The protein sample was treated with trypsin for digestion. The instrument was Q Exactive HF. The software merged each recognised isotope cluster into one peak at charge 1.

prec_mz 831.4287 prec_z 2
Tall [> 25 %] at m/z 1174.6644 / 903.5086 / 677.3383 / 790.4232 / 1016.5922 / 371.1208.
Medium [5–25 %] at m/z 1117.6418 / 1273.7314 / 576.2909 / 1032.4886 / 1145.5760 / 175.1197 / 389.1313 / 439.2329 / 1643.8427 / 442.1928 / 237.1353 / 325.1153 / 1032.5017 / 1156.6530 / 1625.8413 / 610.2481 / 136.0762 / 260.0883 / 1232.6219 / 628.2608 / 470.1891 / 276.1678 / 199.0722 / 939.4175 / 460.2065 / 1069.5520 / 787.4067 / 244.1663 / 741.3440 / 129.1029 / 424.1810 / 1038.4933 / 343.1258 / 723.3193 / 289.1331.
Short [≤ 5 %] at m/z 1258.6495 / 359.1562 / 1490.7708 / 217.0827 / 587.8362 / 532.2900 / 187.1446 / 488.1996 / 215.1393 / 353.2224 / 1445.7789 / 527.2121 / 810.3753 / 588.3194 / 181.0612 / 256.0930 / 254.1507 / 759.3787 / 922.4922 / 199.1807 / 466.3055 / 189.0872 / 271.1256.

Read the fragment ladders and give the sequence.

The 2+ precursor at m/z 831.4287 corresponds to a neutral mass of 1660.843 Da.

Stepping through the y ions from the C-terminus, beginning from water plus a proton (19.018):
y1 175.1197: +156.1019 = R
y2 276.1678: +101.0481 = T
y3 439.2329: +163.0651 = Y
y4 576.2909: +137.0580 = H
y5 677.3383: +101.0474 = T
y6 790.4232: +113.0849 = L/I
y7 903.5086: +113.0854 = L/I
y8 1016.5922: +113.0836 = L/I
y9 1117.6418: +101.0496 = T
y10 1174.6644: +57.0226 = G
y11 1273.7314: +99.0670 = V
y13 1445.7789: +172.0475 = a gap consistent with D + G
Step from the last y ion to MH+: 216.07 = a gap consistent with D + T, or E + S

The b ions, taken from the N-terminus, build up from a proton (1.007):
b2 217.0827: +216.0754 = a gap consistent with D + T, or E + S
b4 389.1313: +172.0486 = a gap consistent with D + G
b5 488.1996: +99.0683 = V

So far the sequence reads <gap 216.0754><gap 172.0486>VGTLLLTHYTR, with masses in place of the unread parts. Leu and Ile weigh the same, so both are written L.

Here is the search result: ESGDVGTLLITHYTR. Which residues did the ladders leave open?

ES accounts for the 216.0754 gap (calc. 216.075).
GD accounts for the 172.0486 gap (calc. 172.048).
Total: 1660.842 Da calculated, 1660.843 Da from the precursor.

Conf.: confident
Peaks accounted for: 1174.6644 -> y(10) | 903.5086 -> y(7) | 677.3383 -> y(5) | 790.4232 -> y(6) | 1016.5922 -> y(8) | 371.1208 -> b(4)-H2O | 1117.6418 -> y(9) | 1273.7314 -> y(11) | 576.2909 -> y(4) | 175.1197 -> y(1) | 389.1313 -> b(4) | 439.2329 -> y(3) | 1156.6530 -> y(10)-H2O | 136.0762 -> imm. Y | 260.0883 -> int. SGD | 628.2608 -> b(7)-H2O | 470.1891 -> b(5)-H2O | 276.1678 -> y(2) | 199.0722 -> b(2)-H2O | 460.2065 -> a(5) | 741.3440 -> b(8)-H2O | 359.1562 -> int. SGDV | 217.0827 -> b(2) | 587.8362 -> y(10)^2 | 187.1446 -> int. TL-CO | 488.1996 -> b(5) | 215.1393 -> int. TL | 1445.7789 -> y(13) | 527.2121 -> b(6)-H2O | 256.0930 -> b(3)-H2O | 189.0872 -> a(2)